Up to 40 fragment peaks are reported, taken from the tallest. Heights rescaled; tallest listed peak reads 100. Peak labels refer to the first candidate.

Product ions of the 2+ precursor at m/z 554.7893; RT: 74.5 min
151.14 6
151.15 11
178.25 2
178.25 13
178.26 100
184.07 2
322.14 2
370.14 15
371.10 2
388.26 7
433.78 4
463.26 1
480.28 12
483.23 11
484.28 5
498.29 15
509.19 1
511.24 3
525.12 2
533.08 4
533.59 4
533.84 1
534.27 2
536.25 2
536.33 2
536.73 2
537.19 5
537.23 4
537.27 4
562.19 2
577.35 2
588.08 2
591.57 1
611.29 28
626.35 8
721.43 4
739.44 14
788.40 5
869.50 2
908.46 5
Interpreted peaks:
ion	m/z
y3 +GFM[Oxidation]	370.14
y4 +I	483.23
y5 +Q	611.29
y8 +PSI	908.46
b5	498.29
b6 +Q	626.35
b7 +I	739.44
b5-18	480.28
b7-18	721.43
Sequence: SIPSIQIGFM[Oxidation]
Match confidence: probable
PTMs: oxidation on M10
Chemical formula: C50H81N11O15S
Monoisotopic mass: 1107.5634 Da
Intensity explained: 35%
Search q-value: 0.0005
Residues the ladder does not order: S1-I2, P3-I5, G8-M10

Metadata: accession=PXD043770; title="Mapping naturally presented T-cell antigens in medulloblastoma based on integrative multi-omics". The material is from Homo sapiens. Conditions of this sample: material: brain tumor tissue; clinical group: medulloblastoma; extract: HLA class I immunoprecipitation (W6/32). Take into account that no protease digestion was applied to these peptides. Recorded with CID fragmentation (instrument: Orbitrap Fusion Lumos).